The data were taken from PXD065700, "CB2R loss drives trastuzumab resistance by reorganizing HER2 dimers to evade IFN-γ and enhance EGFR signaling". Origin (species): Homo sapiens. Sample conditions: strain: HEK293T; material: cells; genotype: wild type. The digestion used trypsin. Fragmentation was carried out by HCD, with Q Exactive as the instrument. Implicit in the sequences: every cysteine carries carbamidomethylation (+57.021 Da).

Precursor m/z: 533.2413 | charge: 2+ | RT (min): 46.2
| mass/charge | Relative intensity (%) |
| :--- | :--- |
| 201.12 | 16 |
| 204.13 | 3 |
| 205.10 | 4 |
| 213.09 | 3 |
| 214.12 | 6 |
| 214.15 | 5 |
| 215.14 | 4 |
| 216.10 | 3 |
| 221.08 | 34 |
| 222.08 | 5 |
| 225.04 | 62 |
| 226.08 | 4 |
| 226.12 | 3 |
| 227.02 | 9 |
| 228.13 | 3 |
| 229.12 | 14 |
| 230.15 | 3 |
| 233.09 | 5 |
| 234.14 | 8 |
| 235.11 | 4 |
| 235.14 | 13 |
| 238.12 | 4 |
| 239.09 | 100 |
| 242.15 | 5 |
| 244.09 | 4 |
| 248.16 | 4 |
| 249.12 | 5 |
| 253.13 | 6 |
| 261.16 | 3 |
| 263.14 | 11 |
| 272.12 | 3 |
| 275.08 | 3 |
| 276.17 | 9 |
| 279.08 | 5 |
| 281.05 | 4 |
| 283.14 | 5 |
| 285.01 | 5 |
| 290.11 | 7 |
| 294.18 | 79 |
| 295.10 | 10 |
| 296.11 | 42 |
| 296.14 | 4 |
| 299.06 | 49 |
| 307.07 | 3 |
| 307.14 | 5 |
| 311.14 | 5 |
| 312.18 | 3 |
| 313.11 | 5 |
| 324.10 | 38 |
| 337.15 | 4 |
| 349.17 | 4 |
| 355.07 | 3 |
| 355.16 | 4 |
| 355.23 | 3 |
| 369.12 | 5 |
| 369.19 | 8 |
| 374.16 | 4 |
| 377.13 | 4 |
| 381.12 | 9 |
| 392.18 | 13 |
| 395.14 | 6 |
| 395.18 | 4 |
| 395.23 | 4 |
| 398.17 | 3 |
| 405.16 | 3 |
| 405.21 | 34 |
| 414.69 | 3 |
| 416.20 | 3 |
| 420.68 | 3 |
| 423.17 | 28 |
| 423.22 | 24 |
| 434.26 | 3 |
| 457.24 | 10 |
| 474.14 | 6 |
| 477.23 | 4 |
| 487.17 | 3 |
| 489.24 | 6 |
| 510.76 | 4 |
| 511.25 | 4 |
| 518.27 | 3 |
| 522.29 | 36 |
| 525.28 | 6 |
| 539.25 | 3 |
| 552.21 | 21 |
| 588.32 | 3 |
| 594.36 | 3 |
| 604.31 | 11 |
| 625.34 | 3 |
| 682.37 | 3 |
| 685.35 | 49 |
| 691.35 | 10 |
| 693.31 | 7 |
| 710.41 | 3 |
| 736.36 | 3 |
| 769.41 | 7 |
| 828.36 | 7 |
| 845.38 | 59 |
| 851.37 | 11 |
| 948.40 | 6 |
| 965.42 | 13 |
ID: GYCYVEFK
Confidence in the match: 99%
Mods: only the fixed ones; Elemental formula: C50H68N10O14S; Calculated mass: 1064.4637 Da; Precursor mass error: +4.1 ppm; Intensity explained: 33%; Backbone bonds with an ion: 5 of 7; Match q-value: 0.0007; Protein: Spliceosome associated factor 3, U4/U6 recycling protein (SART3, Q15020); Taxon: Homo sapiens; Residues the ladder does not order: G1-Y2, F7-K8
Ion assignments: y2-H2O (276.17), y2 (294.18), b3 (381.12), internal YVE (392.18), y3-H2O (405.21), internal CYV (423.17), y3 (423.22), y4 (522.29), internal YVEF (539.25), internal CYVE (552.21), y5 (685.35), y6-NH3 (828.36), y6 (845.38)